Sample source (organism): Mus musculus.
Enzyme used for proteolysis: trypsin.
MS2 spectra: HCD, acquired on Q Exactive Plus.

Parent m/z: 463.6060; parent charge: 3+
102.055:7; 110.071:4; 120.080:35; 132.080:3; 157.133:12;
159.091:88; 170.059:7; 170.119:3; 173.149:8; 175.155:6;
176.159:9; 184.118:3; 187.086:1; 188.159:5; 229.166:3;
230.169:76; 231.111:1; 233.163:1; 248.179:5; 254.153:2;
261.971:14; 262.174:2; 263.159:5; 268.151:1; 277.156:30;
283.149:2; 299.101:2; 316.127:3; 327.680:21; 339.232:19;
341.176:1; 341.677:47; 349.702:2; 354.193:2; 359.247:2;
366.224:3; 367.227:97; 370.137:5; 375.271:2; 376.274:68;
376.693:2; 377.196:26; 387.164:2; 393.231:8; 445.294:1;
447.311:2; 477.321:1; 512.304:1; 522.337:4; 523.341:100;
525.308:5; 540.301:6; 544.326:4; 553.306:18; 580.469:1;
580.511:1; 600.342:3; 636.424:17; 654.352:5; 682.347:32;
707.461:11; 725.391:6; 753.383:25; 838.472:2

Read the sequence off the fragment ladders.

Precursor m/z = 463.6060, charge = 3+, neutral mass = 1387.796 Da.

y ions, from the C-terminus, starting at water plus a proton (19.018):
y1 376.274: +357.256 = K(+229.16)
y2 523.341: +147.067 = F
y3 636.424: +113.083 = L/I
y4 707.461: +71.037 = A
Remainder from the last y ion to MH+: 681.34 = a gap, left open

b ladder from the N-terminus, baseline proton = 1.007:
b1 367.227: +366.220 = H with the terminal +229.16
b2 553.306: +186.079 = W
b3 682.347: +129.041 = E
b4 753.383: +71.036 = A
What is left from the last b ion to MH+ less water: 617.41 = a gap, left open

The matched peptide is [+229.1629]-HWEAIFK[+229.1629], calculated mass 1387.802 Da. The ladders do not distinguish L from I.

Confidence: 99%
Annotation: E immonium at 102.06, H immonium at 110.07, F immonium at 120.08, W immonium at 159.09, b1++ at 184.12, whole tag at 230.17, y2++ at 262.17, b2-H2O++ at 268.15, b2++ at 277.16, internal WE at 316.13, a1 at 339.23, b3++ at 341.68, y1-NH3 at 359.25, b1 at 367.23, y1 at 376.27, b4++ at 377.20, internal WEA at 387.16, y2 at 523.34, a2 at 525.31, b2 at 553.31, y3 at 636.42, a3 at 654.35, b3 at 682.35, y4 at 707.46, a4 at 725.39, b4 at 753.38